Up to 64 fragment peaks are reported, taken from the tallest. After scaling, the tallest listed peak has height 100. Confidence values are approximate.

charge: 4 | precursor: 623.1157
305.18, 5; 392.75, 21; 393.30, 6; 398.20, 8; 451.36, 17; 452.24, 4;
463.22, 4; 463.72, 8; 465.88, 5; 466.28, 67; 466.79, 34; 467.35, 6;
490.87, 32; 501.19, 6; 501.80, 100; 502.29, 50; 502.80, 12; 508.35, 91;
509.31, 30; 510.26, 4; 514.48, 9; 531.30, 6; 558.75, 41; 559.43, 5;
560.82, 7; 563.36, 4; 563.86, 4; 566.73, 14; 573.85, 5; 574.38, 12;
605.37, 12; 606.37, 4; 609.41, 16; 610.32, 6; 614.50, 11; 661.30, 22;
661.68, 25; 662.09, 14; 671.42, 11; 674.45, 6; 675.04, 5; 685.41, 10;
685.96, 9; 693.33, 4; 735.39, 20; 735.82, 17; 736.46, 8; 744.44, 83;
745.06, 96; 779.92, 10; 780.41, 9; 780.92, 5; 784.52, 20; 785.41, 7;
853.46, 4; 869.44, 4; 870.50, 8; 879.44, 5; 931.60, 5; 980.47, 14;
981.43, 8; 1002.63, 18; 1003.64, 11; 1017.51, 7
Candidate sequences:
1. [+304.2071]-PVLGLFAPGNVPVEWTGK[+304.2071] (prob. 99%)
Mods: a TMTpro tag on the N-terminus and a TMTpro tag on K18
Mass error: -0.1 ppm
Protein: Alkaline phosphatase (KY5_4199c, A0A291QCJ4)
Position in protein: 261-278
Organism: Streptomyces formicae
Measured neutral mass: 2488.434 Da
Assigned peaks:
mz,ion
501.80,b7++
508.35,y2
744.44,y11++
466.28,b6++
509.31,y2 isotope
735.39,y11-H2O++
784.52,b5
1002.63,b7
451.36,y1
609.41,y3
671.42,b4
614.50,b3
1003.64,b7 isotope
685.41,b11++
779.92,y12++
398.20,y4++
560.82,y7++
785.41,b5 isotope
931.60,b6
305.18,y3++
452.24,y1 isotope
853.46,y13++

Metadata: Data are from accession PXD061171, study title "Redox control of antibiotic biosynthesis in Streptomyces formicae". Organism: Streptomyces formicae. Conditions of this sample: material: whole-cell biomass; medium: SFM agar; time: 5 days growth. The proteins had been digested by trypsin. Mass spectrometer: Orbitrap Eclipse. Fragmentation method: CID. Fragments were measured at unit resolution, so match them within 0.5 m/z.